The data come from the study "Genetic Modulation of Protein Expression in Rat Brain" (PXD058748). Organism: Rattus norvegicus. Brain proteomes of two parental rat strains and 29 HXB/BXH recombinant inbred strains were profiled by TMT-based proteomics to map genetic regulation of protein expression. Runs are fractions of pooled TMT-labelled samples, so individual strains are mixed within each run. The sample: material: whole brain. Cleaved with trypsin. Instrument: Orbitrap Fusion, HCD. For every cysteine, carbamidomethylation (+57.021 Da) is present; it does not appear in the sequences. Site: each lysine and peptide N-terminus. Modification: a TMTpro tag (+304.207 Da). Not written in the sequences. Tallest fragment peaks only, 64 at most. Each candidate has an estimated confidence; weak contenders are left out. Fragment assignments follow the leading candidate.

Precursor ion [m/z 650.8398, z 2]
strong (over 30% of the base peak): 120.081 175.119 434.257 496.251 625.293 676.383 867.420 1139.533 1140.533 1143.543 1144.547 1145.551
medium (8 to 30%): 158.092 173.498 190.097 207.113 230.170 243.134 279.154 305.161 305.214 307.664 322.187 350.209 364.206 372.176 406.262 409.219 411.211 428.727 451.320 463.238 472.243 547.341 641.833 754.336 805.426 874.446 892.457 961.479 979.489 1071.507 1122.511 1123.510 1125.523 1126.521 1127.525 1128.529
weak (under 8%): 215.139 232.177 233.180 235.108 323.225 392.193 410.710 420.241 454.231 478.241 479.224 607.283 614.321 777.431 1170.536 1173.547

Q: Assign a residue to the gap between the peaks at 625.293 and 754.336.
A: A difference of 129.043 is observed; it matches glutamate (E), residue mass 129.043.

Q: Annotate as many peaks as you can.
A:
175.119 y1
322.187 y2
409.219 y3
496.251 y4
625.293 y5
754.336 y6
867.420 y7
434.257 b1
547.341 b2
676.383 b3
805.426 b4
892.457 b5
979.489 b6
158.092 y1-NH3
305.161 y2-NH3
392.193 y3-NH3
478.241 y4-H2O
479.224 y4-NH3
607.283 y5-H2O
874.446 b5-H2O
961.479 b6-H2O
406.262 a1
777.431 a4
641.833 prec-H2O²⁺
207.113 SF-CO internal
215.139 LE-CO internal
235.108 SF internal
243.134 LE internal
372.176 LEE internal
120.081 imm F
305.214 tag ion

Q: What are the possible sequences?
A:
  ELEESSFR (confidence 99%)

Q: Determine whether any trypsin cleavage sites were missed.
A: It has none.

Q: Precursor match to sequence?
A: Calculation gives m/z 650.8388, hence an error of +1.5 ppm.

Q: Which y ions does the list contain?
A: y1, y2, y3, y4, y5, y6 and y7.